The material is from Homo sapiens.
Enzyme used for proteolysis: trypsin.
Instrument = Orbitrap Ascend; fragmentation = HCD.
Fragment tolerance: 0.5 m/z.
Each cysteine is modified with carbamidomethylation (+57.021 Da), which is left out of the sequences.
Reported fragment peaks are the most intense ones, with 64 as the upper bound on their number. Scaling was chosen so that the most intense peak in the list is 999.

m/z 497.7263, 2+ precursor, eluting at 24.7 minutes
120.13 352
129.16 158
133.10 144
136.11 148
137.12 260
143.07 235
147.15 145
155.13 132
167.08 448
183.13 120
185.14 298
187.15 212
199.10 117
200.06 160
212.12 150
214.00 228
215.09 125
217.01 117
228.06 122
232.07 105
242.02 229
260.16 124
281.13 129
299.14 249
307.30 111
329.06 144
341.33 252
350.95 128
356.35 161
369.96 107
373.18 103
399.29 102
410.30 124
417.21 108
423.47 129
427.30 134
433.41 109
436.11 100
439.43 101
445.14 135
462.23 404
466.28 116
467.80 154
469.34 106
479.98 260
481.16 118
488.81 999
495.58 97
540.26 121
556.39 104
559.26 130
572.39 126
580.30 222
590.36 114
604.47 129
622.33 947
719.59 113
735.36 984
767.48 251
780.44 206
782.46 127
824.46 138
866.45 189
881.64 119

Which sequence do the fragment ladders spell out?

The neutral mass is 993.438 Da for the 2+ precursor at m/z 497.7263.

The y series is read from the C-terminus and starts from water plus a proton (19.018):
y? 185.14: +166.12 = an open gap
y? 299.14: +114.00 = N
y? 462.23: +163.09 = Y
y? 622.33: +160.10 = C(+57.02)
y? 735.36: +113.03 = L/I
y? 866.45: +131.09 = M
MH+ minus the last y ion: 128.00 = K/Q

b series read N-terminus first; origin at a proton (1.007):
b2 260.16: +259.15 = a gap that fits C(+57.02) + V, or K/Q + M (order open)
b3 373.18: +113.02 = L/I

Sequence with mass gaps: (K/Q)MLCYN[166.12 Da]. Mass does not tell L from I, so L stands for either.

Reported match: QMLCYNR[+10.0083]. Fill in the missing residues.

R[+10.0083] accounts for the 166.12 gap (calc. 166.109).
Total: 993.440 Da calculated, 993.438 Da from the precursor.

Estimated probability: 99%
Matched peaks:
precursor-H2O(2+)	488.81
y5	735.36
y4	622.33
y1-H2O	167.08
y3	462.23
y1	185.14
y2	299.14
b2-H2O	242.02
y6	866.45
imm Y	136.11
y2-H2O	281.13
b2	260.16
a2	232.07
b3	373.18